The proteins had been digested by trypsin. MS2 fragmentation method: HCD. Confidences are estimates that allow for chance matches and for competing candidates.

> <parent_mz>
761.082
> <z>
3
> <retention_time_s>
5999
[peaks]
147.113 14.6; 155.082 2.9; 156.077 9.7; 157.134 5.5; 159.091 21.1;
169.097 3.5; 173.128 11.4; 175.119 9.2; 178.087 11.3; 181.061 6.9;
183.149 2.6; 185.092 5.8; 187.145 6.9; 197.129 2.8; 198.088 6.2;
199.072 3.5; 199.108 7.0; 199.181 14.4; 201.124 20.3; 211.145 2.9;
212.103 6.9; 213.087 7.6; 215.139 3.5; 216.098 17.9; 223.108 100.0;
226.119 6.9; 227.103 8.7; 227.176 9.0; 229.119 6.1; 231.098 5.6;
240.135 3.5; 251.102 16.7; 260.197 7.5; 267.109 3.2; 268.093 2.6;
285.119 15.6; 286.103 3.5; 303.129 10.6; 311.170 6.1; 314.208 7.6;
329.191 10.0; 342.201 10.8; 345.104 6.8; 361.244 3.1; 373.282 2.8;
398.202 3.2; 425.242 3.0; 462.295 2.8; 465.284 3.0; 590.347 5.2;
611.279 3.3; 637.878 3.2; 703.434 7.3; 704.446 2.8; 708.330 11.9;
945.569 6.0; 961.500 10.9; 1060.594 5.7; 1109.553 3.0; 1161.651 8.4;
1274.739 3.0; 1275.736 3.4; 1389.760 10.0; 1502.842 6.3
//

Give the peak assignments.
147.11 → y1
260.20 → y2
361.24 → y3
462.30 → y4
590.35 → y5
703.43 → y6
945.57 → y8
1060.59 → y9
1161.65 → y10
1274.74 → y11
637.88 → y11++
1389.76 → y12
1502.84 → y13
251.10 → b2
223.11 → a2
285.12 → internal-SQS-H2O
303.13 → internal-SQS
314.21 → internal-SIL
342.20 → internal-LLD
1275.74 → y11 isotope

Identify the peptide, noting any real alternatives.
SYSQSILLDLTDNKLQTTLK (almost certain)

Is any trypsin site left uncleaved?
Yes, 1; the enzyme did not cut after K14.

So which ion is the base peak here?
At m/z 223.108: a2, corresponding to the first 2 residues (SY), charge 1+, minus CO.